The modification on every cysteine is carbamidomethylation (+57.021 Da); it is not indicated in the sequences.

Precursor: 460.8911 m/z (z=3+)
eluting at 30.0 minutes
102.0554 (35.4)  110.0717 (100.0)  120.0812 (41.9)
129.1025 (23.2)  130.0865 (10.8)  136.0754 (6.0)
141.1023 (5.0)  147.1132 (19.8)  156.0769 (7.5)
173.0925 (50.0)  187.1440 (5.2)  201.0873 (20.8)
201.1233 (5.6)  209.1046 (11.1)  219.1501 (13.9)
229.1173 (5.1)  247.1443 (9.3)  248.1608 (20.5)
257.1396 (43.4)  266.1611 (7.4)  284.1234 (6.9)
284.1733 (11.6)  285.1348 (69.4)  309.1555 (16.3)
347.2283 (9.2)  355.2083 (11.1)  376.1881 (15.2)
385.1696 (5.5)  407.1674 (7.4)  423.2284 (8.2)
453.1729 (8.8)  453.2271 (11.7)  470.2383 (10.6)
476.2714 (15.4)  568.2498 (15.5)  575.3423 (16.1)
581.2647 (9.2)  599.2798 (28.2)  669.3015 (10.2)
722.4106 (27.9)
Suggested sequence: HFPADTLEDAHK (secure, 99%)
Elemental formula: C61H89N17O20
Precursor mass error: +3.2 ppm
Explained intensity: 65%
Backbone bonds with an ion: 9 of 11
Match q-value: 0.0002
Protein match: Glycine reductase complex protein GrdD (grdD, S5ZS10)
Position in protein: 72-83
Residues whose order the peaks leave open: H1-F2, P3-A4
Peak annotations: 110.0717 (imm. H), 285.1348 (b_2), 257.1396 (a_2), 120.0812 (imm. F), 102.0554 (imm. E), 599.2798 (y_5), 129.1025 (y_1-H2O), 147.1132 (y_1), 568.2498 (b_5), 453.2271 (b_4), 284.1733 (y_2), 355.2083 (y_3), 209.1046 (internal-AH), 130.0865 (y_1-NH3), 470.2383 (y_4), 669.3015 (b_6), 581.2647 (y_5-H2O), 453.1729 (internal-EDAH), 266.1611 (y_2-H2O), 284.1234 (internal-PAD), 385.1696 (internal-PADT)

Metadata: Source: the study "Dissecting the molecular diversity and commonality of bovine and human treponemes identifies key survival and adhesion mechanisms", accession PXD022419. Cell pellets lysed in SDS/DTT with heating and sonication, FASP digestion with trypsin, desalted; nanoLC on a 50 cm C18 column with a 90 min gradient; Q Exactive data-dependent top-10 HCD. Experimental condition: organism: Treponema pedis; material: cell pellet. Enzymatic digestion was performed using trypsin. Mass spectrometer: Q Exactive.